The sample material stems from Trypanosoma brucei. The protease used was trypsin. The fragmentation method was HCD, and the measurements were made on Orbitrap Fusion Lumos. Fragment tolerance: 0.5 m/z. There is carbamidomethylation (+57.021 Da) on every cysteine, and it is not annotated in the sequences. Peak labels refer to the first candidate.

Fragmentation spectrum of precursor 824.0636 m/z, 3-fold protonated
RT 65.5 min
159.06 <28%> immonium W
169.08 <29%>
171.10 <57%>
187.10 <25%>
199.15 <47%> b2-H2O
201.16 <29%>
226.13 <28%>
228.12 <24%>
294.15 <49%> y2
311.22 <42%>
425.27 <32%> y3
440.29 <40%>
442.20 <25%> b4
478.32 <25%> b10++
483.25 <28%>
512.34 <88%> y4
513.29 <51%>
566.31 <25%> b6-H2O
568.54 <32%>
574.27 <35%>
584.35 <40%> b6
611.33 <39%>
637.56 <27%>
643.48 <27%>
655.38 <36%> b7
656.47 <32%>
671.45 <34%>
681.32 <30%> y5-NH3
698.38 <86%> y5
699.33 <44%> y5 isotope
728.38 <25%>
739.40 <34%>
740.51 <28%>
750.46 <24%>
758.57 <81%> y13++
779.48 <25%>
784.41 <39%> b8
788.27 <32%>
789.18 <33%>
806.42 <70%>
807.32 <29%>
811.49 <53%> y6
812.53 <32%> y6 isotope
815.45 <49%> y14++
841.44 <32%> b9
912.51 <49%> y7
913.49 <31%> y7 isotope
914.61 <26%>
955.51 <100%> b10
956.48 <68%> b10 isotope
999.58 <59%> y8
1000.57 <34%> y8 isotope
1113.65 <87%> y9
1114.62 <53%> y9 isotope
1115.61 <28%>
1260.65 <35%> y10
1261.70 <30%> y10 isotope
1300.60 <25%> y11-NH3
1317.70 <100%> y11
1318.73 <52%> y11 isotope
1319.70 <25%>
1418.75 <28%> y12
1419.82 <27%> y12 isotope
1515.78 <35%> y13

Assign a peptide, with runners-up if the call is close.
  TDKPAAAEGNPTGFNSTLWSMFK [confident, 99%]

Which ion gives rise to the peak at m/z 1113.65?
m/z 1113.65, ion y9, the last 9 residues (NSTLWSMFK), charge 1+.

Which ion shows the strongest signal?
m/z 955.51 is due to b10, that is, the first 10 residues (TDKPAAAEGN), charge 1+.

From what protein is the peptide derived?
Uncharacterized protein (Tb03.30P12.1020, Q57ZA6), residues 902 to 924.

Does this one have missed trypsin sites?
Zero missed sites.